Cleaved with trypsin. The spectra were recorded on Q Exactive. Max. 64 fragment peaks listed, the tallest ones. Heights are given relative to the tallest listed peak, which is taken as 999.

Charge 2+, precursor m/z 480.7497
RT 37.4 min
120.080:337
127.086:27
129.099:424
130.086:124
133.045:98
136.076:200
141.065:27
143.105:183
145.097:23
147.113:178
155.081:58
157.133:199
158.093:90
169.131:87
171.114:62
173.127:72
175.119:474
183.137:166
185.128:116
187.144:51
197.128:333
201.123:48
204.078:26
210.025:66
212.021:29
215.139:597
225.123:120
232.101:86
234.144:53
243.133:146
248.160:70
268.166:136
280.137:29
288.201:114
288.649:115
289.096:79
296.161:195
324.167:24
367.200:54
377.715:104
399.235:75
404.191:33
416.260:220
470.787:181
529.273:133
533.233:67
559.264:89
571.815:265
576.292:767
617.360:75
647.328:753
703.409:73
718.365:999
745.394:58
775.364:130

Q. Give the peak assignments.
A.
ion	m/z
y(6)	718.365
y(4)	576.292
y(5)	647.328
a(2)	215.139
y(1)	175.119
y(3)	416.260
internal LA-CO	157.133
b(3)-H2O	296.161
b(2)	243.133
b(2)-H2O	225.123
internal LA	185.128
y(4)++	288.649
y(2)	288.201
y(1)-NH3	158.093
y(4)-NH3	559.264
internal C[Carbamidomethyl]Q	289.096
y(3)-NH3	399.235
b(4)-H2O	367.200
y(4)-NH3++	280.137
y(5)++	324.167

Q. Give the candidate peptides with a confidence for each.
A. ELAAC[Carbamidomethyl]QLR
Confidence in the match: 0.99
Runners-up: -

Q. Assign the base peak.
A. What appears at m/z 718.365 is y(6), namely the last 6 residues (AACQLR), charge 1+.

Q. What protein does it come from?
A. Kinesin-1 heavy chain (Kif5b, Q61768), residues 628 to 635.